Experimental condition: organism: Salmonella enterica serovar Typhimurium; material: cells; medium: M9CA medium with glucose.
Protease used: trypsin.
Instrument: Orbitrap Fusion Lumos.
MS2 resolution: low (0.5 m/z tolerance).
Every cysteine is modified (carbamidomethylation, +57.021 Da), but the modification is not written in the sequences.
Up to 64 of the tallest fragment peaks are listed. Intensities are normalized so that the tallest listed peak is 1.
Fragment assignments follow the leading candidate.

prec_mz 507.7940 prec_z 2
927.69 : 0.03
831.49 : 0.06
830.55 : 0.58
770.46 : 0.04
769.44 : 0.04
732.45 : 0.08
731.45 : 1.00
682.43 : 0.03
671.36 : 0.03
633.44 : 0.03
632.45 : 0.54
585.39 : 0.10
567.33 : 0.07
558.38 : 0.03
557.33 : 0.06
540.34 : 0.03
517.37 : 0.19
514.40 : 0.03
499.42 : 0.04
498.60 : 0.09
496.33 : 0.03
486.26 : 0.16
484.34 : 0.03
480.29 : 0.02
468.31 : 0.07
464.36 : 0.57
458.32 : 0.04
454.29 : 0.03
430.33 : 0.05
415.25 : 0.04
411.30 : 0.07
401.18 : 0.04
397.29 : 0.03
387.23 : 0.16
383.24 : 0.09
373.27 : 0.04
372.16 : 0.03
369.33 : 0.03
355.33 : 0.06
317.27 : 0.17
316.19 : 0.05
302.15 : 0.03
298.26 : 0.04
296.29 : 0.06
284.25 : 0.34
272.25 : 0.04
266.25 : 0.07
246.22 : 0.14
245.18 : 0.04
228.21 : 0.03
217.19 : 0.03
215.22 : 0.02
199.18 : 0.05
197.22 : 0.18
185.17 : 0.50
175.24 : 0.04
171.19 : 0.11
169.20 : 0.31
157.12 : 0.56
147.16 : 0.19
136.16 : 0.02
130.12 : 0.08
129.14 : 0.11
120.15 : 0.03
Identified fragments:
147.16 y1 +K
246.22 y2 +V
317.27 y3 +A
430.33 y4 +I
517.37 y5 +S
632.45 y6 +D
731.45 y7 +V
830.55 y8 +V
927.69 y9 +P
464.36 y9++
185.17 b2 +SP
284.25 b3 +V
383.24 b4 +V
585.39 b6 +DS
769.44 b8 +IA
129.14 y1-H2O
228.21 y2-H2O
266.25 b3-H2O
480.29 b5-H2O
567.33 b6-H2O
157.12 a2
355.33 a4
557.33 a6
498.60 prec-H2O++
633.44 y6 13C
732.45 y7 13C
831.49 y8 13C
Leading candidate: SPVVDSIAVK [99%]
Chemical formula: C45H79N11O15 | Calculated mass: 1013.5757 Da | Precursor error: -2.2 ppm | Matched intensity: 73% | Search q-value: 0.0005 | Measured neutral mass: 1013.573 Da | Residues the ladder does not order: none